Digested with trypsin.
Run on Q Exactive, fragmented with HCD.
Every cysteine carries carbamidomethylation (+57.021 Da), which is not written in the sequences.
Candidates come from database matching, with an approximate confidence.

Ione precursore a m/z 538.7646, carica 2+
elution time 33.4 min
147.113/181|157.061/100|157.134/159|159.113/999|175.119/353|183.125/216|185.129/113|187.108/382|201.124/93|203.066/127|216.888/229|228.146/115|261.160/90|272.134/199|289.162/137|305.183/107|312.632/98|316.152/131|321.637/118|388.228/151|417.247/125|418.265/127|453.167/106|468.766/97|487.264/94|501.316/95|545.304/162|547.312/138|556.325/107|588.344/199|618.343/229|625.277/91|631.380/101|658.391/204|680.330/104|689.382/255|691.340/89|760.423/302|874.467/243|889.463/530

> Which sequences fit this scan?
SDSELQIER - 99%

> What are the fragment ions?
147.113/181 none|157.061/100 none|157.134/159 none|159.113/999 none|175.119/353 y1|183.125/216 none|185.129/113 none|187.108/382 none|201.124/93 none|203.066/127 b2|216.888/229 none|228.146/115 none|261.160/90 none|272.134/199 none|289.162/137 none|305.183/107 none|312.632/98 none|316.152/131 none|321.637/118 none|388.228/151 none|417.247/125 y3|418.265/127 none|453.167/106 none|468.766/97 none|487.264/94 none|501.316/95 none|545.304/162 y4|547.312/138 none|556.325/107 none|588.344/199 none|618.343/229 none|625.277/91 none|631.380/101 none|658.391/204 y5|680.330/104 none|689.382/255 none|691.340/89 none|760.423/302 none|874.467/243 y7|889.463/530 none

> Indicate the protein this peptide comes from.
Peptidyl-prolyl cis-trans isomerase FKBP9 (FKBP9, Q2KJC8), residues 36 to 44.